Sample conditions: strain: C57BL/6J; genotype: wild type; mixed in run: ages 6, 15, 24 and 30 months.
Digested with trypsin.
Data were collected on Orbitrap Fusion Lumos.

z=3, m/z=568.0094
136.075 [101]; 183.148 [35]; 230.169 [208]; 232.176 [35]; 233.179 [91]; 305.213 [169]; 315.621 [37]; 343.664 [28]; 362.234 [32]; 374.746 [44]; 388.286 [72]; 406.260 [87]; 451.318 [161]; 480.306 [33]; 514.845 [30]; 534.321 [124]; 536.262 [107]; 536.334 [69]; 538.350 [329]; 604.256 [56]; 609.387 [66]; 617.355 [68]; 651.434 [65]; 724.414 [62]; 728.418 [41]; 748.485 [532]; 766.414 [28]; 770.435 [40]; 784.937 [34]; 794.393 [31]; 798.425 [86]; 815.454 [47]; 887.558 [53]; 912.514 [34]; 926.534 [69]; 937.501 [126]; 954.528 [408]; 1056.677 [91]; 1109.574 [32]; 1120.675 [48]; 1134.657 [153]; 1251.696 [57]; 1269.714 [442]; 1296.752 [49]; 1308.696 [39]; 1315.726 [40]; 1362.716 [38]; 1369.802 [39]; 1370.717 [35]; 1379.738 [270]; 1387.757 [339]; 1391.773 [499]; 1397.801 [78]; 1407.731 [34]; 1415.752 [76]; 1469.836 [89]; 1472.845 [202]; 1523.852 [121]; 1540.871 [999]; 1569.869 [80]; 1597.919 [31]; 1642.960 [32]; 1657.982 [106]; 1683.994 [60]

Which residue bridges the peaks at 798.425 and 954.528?
The peaks are 156.103 apart, matching arginine (R) with residue mass 156.101.

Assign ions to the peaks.
451.318 y1 | 538.350 y2 | 651.434 y3 | 748.485 y4 | 374.746 y4^2 | 1296.752 y8 | 406.260 b1 | 534.321 b2 | 798.425 b4 | 954.528 b5 | 1251.696 b8 | 887.558 y5-NH3 | 617.355 b3-H2O | 937.501 b5-NH3 | 770.435 a4 | 926.534 a5 | 136.075 imm Y | 305.213 intact tag

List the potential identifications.
  (+304.21)-TQTYRPLSK(+304.21) (99%)

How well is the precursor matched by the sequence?
Theory gives m/z 568.0096; the error is then -0.4 ppm.